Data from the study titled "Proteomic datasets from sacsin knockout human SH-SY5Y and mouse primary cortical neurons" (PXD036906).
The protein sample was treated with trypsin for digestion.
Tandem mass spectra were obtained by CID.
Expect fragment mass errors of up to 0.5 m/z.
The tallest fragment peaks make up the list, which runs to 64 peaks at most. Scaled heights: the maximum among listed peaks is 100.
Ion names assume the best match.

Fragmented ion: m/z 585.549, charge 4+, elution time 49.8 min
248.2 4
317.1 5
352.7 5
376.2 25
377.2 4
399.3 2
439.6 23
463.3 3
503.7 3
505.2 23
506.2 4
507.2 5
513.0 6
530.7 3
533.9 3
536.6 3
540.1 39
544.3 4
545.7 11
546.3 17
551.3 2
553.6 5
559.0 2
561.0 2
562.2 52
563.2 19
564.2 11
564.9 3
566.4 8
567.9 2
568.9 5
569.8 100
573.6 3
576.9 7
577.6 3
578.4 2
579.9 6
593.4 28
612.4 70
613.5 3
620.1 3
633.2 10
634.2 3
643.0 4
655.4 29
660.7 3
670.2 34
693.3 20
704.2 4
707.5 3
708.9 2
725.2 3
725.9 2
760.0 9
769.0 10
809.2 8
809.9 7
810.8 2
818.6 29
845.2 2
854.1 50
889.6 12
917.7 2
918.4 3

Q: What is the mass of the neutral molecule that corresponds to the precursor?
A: The m/z less the proton mass (1.00728), all multiplied by 4, is 2338.167 Da.

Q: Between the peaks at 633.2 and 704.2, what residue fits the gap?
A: Observed difference: 71.0. Matching residue: alanine (A). Residue mass: 71.0.

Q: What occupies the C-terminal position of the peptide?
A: Residue: lysine (K).

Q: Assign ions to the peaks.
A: 562.2 (y3); 854.1 (b13^2); 818.6 (b12^2); 376.2 (y1); 505.2 (y2); 563.2 (y3 isotope); 889.6 (b14^2); 633.2 (y4); 769.0 (b11^2); 760.0 (b11-H2O^2); 506.2 (y2 isotope); 704.2 (y5); 377.2 (y1 isotope); 544.3 (y3-H2O); 660.7 (b9^2); 634.2 (y4 isotope)

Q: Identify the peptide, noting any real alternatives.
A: [TMT6plex]-YPC[Carbamidomethyl]HSFIGEESVAAGEK[TMT6plex]
Conf.: 99%

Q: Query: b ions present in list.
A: b9, b11, b12, b13 and b14.

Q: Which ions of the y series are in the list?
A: y1, y2, y3, y4 and y5.

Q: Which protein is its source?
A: Inositol monophosphatase 1 (Impa1, O55023), residues 62 to 78.